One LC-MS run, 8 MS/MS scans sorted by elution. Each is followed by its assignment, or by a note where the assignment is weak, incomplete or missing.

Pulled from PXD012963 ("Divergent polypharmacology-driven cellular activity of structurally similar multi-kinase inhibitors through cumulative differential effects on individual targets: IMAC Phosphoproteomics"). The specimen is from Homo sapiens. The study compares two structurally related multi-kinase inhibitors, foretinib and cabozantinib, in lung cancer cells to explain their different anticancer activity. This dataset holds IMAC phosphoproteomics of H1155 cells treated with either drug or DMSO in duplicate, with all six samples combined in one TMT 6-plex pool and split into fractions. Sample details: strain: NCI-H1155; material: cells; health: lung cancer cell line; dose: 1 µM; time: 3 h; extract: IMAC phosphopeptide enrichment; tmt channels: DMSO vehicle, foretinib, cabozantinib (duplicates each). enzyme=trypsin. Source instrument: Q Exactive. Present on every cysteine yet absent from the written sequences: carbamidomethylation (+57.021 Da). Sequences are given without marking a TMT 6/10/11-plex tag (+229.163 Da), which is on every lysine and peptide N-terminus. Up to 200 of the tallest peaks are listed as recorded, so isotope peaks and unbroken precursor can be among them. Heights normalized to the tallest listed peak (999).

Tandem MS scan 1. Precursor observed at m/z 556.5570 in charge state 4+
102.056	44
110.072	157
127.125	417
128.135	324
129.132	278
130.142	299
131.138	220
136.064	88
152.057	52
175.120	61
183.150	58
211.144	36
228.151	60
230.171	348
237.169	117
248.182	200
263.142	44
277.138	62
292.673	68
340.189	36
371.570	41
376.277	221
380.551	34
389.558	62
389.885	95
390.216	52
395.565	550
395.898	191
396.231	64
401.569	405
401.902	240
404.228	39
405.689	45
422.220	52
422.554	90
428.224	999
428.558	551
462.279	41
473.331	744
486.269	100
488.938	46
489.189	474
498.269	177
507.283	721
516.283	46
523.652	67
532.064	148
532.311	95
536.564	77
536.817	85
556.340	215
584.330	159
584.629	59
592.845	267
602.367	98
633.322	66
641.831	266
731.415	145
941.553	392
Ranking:
- RS[+79.9663]EQKDPLEEPK, probability 99%
Formula: C85[13C]12H163N21[15N]3O32P
Calculated monoisotopic mass: 2222.1916 Da
Taxon: Homo sapiens
Residues the ladder does not order: R1-S2, E3-Q4, P7-L8
Assigned peaks: 102.056 imm. E, 127.125 reporter ion, 128.135 reporter ion, 129.132 reporter ion, 130.142 reporter ion, 131.138 reporter ion, 183.150 PL-CO internal, 211.144 PL internal, 228.151 b2-H3PO4++, 230.171 cleaved tag, 237.169 y2++, 277.138 b2++, 292.673 b3-H3PO4++, 340.189 PLE internal, 376.277 y1, 389.885 b5+++, 390.216 b5+++ M+1, 405.689 b4++, 428.224 b6+++, 428.558 b6+++ M+1, 462.279 y6-H2O++, 473.331 y2, 498.269 b8+++, 532.064 precursor-H3PO4++++, 532.311 precursor-H3PO4++++ M+1, 584.330 b3-H3PO4, 592.845 b6-H3PO4++, 602.367 y3, 633.322 b6-NH3++, 641.831 b6++, 731.415 y4, 941.553 y6

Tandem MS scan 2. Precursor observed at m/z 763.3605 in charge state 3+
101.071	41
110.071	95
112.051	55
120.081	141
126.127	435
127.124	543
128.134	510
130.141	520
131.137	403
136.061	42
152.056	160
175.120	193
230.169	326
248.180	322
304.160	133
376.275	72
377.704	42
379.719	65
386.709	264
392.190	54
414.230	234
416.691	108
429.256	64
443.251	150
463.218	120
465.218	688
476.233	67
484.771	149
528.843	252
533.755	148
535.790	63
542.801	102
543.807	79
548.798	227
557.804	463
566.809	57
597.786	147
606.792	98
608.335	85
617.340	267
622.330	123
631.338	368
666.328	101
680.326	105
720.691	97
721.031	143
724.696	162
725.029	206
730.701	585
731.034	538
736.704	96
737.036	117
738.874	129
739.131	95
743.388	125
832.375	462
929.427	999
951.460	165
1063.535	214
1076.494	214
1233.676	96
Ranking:
- ERTSS[+79.9663]LTQFPPSQSEER, probability 50%
- ERTS[+79.9663]SLTQFPPSQSEER, probability 30%
- ERT[+79.9663]SSLTQFPPSQSEER, probability 10%
Same sequence; the site is what is uncertain.
Taxon: Homo sapiens
Assigned peaks under the best match: 101.071 imm. Q, 120.081 imm. F, 126.127 reporter ion, 127.124 reporter ion, 128.134 reporter ion, 130.141 reporter ion, 131.137 reporter ion, 175.120 y1, 230.169 cleaved tag, 304.160 y2, 386.709 b5-H3PO4++, 416.691 y7++, 443.251 b6-H3PO4++, 465.218 y8++, 533.755 b7-H2O++, 557.804 b8-H3PO4++, 597.786 b8-H2O++, 606.792 b8++, 631.338 b9-H3PO4++, 680.326 b9++, 730.701 precursor-H3PO4+++, 731.034 precursor-H3PO4+++ M+1, 832.375 y7, 929.427 y8, 1076.494 y9

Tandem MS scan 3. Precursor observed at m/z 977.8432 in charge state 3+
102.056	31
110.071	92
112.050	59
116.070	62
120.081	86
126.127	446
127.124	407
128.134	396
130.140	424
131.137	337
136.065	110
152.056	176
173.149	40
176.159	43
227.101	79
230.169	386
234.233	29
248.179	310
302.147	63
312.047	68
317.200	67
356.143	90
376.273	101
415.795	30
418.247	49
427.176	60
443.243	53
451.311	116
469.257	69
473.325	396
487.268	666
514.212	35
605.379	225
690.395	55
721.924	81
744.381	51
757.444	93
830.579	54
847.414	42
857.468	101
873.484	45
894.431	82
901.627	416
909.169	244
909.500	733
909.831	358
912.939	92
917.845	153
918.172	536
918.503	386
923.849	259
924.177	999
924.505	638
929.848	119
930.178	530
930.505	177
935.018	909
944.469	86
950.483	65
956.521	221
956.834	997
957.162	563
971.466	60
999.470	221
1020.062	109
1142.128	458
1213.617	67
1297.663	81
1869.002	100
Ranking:
- STS[+79.9663]PFGIPEEASEM[+15.9949]LEAKPK, probability 90%
Formula: C118[13C]12H211N25[15N]3O43PS
Calculated monoisotopic mass: 2930.4957 Da
Taxon: Homo sapiens
Residues the ladder does not order: S3-I7, P8-E16
Assigned peaks: 102.056 imm. E, 120.081 imm. F, 126.127 reporter ion, 127.124 reporter ion, 128.134 reporter ion, 130.140 reporter ion, 131.137 reporter ion, 230.169 cleaved tag, 302.147 PFG internal, 317.200 b1, 356.143 PEE internal, 376.273 y1, 415.795 y3++, 418.247 b2, 451.311 y4++, 473.325 y2, 487.268 b3-H3PO4, 514.212 PEEAS internal, 830.579 y3, 999.470 b7

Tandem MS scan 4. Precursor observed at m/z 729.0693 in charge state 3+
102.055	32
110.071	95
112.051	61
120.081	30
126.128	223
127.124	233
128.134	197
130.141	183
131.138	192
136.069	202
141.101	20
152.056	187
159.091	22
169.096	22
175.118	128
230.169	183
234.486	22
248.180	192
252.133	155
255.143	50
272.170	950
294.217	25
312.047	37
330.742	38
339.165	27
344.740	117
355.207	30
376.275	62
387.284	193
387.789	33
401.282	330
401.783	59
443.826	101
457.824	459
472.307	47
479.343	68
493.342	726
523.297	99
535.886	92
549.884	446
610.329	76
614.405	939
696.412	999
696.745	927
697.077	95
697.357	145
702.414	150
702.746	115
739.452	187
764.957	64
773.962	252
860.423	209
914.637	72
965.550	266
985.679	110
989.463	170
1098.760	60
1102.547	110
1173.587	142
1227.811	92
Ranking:
- KTILALEYSSPAT[+79.9663]PR, probability 85%
- KTILALEYSS[+79.9663]PATPR, probability 15%
Same sequence; the site is what is uncertain.
Formula: C90[13C]8H164N21[15N]2O30P
Calculated monoisotopic mass: 2184.1961 Da
Taxon: Homo sapiens
Residues the ladder does not order: Y8-S9, S10-T13
Assigned peaks under the best match: 102.055 imm. E, 126.128 reporter ion, 127.124 reporter ion, 128.134 reporter ion, 130.141 reporter ion, 131.138 reporter ion, 141.101 PA-CO internal, 169.096 PA internal, 175.118 y1, 230.169 cleaved tag, 255.143 y2-NH3, 272.170 y2, 294.217 b1++, 344.740 b2++, 355.207 y3-H3PO4, 401.282 b3++, 401.783 b3++ M+1, 457.824 b4++, 493.342 b5++, 523.297 y5-H3PO4, 549.884 b6++, 610.329 y6-H3PO4, 614.405 b7++, 696.412 precursor-H3PO4+++, 696.745 precursor-H3PO4+++ M+1, 697.077 precursor-H3PO4+++ M+2, 697.357 y7-H3PO4, 739.452 b9++, 773.962 b10-H2O++, 860.423 y8-H3PO4, 914.637 b4, 985.679 b5, 989.463 y9-H3PO4, 1098.760 b6, 1102.547 y10-H3PO4, 1173.587 y11-H3PO4, 1227.811 b7

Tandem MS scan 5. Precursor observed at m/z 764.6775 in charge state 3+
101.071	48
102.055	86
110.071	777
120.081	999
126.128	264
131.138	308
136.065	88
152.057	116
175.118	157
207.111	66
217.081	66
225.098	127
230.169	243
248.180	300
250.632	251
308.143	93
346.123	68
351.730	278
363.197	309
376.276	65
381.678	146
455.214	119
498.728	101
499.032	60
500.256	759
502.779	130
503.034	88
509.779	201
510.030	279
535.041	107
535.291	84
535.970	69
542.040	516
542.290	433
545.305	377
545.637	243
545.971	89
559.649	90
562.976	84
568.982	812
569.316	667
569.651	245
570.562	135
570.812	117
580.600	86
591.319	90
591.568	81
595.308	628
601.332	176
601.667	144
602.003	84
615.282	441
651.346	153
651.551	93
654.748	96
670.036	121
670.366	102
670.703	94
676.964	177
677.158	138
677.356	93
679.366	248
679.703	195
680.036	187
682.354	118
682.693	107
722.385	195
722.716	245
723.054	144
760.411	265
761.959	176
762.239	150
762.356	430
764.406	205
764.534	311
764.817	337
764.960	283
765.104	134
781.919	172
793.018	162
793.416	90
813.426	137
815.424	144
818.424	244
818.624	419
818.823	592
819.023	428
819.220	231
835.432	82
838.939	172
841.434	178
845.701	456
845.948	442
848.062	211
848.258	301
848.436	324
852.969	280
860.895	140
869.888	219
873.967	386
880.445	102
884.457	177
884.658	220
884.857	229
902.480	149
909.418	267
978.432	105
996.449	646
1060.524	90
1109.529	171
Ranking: none found

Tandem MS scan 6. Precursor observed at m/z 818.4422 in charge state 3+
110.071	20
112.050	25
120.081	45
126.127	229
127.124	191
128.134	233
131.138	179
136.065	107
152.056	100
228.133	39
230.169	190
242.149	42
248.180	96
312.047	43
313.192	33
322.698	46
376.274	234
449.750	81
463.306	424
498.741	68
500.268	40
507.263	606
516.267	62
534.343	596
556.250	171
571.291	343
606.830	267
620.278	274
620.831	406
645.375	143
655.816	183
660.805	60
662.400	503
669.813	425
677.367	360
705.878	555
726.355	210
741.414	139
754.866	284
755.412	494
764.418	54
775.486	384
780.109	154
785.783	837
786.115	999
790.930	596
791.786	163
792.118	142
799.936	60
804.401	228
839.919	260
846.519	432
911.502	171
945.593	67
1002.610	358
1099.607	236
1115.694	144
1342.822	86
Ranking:
- S[+79.9663]NSRLEDQVIGVALQASK, probability 70%
- SNS[+79.9663]RLEDQVIGVALQASK, probability 30%
Same sequence; the site is what is uncertain.
Taxon: Homo sapiens
Assigned peaks under the best match: 126.127 reporter ion, 127.124 reporter ion, 128.134 reporter ion, 131.138 reporter ion, 228.133 QV internal, 230.169 cleaved tag, 242.149 LQ internal, 322.698 y4-H2O++, 376.274 y1, 449.750 b6-H3PO4++, 463.306 y2, 498.741 b6++, 500.268 b3-H3PO4, 507.263 b7-H3PO4++, 534.343 y3, 556.250 b7++, 571.291 b8-H3PO4++, 620.278 b8++, 620.831 b9-H3PO4++, 645.375 y4-NH3, 660.805 b9-H2O++, 662.400 y4, 669.813 b9++, 677.367 b10-H3PO4++, 705.878 b11-H3PO4++, 726.355 b10++, 754.866 b11++, 755.412 b12-H3PO4++, 775.486 y5, 785.783 precursor-H3PO4+++, 786.115 precursor-H3PO4+++ M+1, 790.930 b13-H3PO4++, 804.401 b12++, 839.919 b13++, 846.519 y6, 911.502 b15-H3PO4++, 945.593 y7, 1002.610 y8, 1115.694 y9, 1342.822 y11

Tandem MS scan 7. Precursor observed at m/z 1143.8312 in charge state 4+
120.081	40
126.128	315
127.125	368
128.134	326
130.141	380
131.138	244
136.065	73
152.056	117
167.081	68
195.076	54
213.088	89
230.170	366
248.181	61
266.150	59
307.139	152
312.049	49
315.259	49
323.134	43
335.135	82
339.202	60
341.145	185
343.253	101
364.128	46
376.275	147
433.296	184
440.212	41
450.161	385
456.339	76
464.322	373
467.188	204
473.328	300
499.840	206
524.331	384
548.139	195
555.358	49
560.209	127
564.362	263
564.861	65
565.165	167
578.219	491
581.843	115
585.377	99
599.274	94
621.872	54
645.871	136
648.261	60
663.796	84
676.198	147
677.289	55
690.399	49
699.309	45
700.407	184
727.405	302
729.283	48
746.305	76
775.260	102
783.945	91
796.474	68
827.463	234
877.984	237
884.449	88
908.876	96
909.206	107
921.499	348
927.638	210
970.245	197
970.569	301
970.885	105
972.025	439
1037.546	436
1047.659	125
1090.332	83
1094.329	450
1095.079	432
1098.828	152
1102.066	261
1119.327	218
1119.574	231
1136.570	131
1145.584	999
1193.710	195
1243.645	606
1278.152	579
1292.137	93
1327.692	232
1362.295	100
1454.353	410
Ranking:
- LLEDS[+79.9663]DS[+79.9663]EDEAAPSPLQPALRPNPTAILDEAPKPK, probability 45%
- LLEDS[+79.9663]DSEDEAAPS[+79.9663]PLQPALRPNPTAILDEAPKPK, probability 35%
- LLEDSDS[+79.9663]EDEAAPS[+79.9663]PLQPALRPNPTAILDEAPKPK, probability 10%
Same sequence; the site is what is uncertain.
Taxon: Homo sapiens
Assigned peaks under the best match: 126.128 reporter ion, 127.125 reporter ion, 128.134 reporter ion, 130.141 reporter ion, 131.138 reporter ion, 230.170 cleaved tag, 315.259 a1, 343.253 b1, 376.275 y1, 456.339 b2, 464.322 y4++, 473.328 y2, 499.840 y5++, 555.358 y6-H2O++, 564.362 y6++, 564.861 y6++ M+1, 585.377 b3, 621.872 y7++, 700.407 b4, 884.449 b6-H3PO4, 908.876 y21+++, 909.206 y21+++ M+1, 927.638 y4, 970.245 y23+++, 1119.327 precursor-H3PO4++++, 1119.574 precursor-H3PO4++++ M+1, 1193.710 y18++

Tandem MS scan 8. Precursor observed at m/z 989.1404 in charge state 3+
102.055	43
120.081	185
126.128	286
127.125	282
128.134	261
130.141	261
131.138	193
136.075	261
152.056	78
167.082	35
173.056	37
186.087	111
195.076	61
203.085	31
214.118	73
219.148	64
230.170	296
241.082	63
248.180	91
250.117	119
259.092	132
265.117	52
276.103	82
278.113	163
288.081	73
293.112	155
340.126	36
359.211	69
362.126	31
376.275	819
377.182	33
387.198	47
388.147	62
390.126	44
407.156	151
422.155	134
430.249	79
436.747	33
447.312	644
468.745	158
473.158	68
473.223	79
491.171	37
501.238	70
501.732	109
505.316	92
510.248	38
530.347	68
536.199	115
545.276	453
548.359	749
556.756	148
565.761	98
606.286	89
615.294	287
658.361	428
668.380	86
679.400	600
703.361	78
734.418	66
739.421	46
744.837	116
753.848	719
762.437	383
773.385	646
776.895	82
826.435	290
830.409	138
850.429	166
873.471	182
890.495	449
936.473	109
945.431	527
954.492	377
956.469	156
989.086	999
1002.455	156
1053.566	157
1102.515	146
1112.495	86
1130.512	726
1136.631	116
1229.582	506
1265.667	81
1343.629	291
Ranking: unidentified